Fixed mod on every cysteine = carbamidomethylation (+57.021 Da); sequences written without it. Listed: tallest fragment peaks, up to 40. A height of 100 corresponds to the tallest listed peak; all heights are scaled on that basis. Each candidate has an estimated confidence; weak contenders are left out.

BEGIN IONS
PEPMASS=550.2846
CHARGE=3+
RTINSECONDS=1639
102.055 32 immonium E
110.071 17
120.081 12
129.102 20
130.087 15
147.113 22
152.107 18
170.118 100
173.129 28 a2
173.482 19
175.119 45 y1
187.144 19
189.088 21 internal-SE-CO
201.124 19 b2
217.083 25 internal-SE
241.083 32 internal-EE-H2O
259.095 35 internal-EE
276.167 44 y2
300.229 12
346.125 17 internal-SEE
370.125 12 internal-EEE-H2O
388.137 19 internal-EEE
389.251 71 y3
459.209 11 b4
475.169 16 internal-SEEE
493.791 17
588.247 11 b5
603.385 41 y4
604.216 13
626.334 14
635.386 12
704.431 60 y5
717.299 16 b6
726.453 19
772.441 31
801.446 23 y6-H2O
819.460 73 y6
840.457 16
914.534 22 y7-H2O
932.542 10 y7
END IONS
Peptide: ISEEEELDTK(+86.04)LTR
Confidence in the match: strong
Also possible: none
Mods: hydroxyisobutyrylation on K10; Theoretical neutral mass: 1647.8203 Da; Error: +7.1 ppm; Bond coverage: 10 of 12; Organism: Mus musculus; Observed mass: 1647.832 Da

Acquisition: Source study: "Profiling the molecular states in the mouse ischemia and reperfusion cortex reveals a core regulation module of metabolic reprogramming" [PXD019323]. The sample material stems from Mus musculus. Proteolysis: trypsin. Instrument and fragmentation method: Q Exactive Plus, HCD.